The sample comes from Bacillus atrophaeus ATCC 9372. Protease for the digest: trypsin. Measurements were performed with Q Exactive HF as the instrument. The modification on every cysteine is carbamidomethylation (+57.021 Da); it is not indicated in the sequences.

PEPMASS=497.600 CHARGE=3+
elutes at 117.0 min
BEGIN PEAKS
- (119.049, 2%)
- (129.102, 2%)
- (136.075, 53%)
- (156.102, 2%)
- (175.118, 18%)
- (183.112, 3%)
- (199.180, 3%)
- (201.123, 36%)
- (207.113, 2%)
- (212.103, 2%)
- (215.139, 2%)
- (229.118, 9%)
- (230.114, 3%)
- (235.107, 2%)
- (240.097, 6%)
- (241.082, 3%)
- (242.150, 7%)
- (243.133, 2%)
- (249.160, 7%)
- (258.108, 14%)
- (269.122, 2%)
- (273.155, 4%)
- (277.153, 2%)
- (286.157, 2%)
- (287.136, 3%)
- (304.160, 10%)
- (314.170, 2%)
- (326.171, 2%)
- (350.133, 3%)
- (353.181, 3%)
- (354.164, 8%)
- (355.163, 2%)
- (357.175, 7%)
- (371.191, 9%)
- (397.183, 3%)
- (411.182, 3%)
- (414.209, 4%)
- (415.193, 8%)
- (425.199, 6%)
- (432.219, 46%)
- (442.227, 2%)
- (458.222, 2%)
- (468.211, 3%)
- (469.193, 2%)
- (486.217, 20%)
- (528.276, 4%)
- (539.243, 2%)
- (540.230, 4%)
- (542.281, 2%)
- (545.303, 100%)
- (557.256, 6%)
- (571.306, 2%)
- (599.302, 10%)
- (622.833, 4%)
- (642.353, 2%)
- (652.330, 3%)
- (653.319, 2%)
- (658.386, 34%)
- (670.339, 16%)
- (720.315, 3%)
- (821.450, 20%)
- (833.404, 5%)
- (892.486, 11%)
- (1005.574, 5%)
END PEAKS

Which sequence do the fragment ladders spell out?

The uncharged mass of the precursor at m/z 497.600 (3+) is 1489.778 Da.

y fragments, read from the C-terminus, starting with one water and one proton (19.018):
y1 175.118: +156.100 = R
y2 304.160: +129.042 = E
y3 432.219: +128.059 = Q
y4 545.303: +113.084 = L/I
y5 658.386: +113.083 = L/I
y6 821.450: +163.064 = Y
y7 892.486: +71.036 = A
y8 1005.574: +113.088 = L/I
The whole peptide (MH+) lies 485.21 above the last y ion, matching an open gap

For the b series, read from the N-terminus and start from a proton (1.007):
b2 229.118: +228.111 = a mass that would fit D + L/I, or E + V, or M + P
b3 357.175: +128.057 = Q
b4 486.217: +129.042 = E
b5 599.302: +113.085 = L/I
b6 670.339: +71.037 = A
b7 833.404: +163.065 = Y

Reading, N- to C-terminus: <gap 228.111>QELAYLLQER (unresolved stretches are given as masses). Read L as L or I.

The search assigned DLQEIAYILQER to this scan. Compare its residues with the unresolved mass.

228.111 = DL (calculated 228.111)
Peptide mass: 1489.778 Da (calculated).

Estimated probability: 99%
Peak assignments: 136.075 is imm(Y); 175.118 is y1; 201.123 is a2; 207.113 is int. AY-CO; 215.139 is int. EI-CO; 229.118 is b2; 230.114 is int. QE-CO; 235.107 is int. AY; 240.097 is int. QE-H2O; 242.150 is int. LQ; 243.133 is int. EI; 249.160 is int. YI-CO; 258.108 is int. QE; 273.155 is y4++; 277.153 is int. YI; 287.136 is y2-NH3; 304.160 is y2; 314.170 is int. EIA; 353.181 is int. LQE-H2O; 357.175 is b3; 371.191 is int. LQE; 414.209 is y3-H2O; 415.193 is y3-NH3; 432.219 is y3; 442.227 is int. QEIA; 458.222 is a4; 468.211 is b4-H2O; 469.193 is b4-NH3; 486.217 is b4; 528.276 is y4-NH3; 545.303 is y4; 571.306 is a5; 599.302 is b5; 622.833 is y10-H2O++; 652.330 is b6-H2O; 658.386 is y5; 670.339 is b6; 821.450 is y6; 833.404 is b7; 892.486 is y7; 1005.574 is y8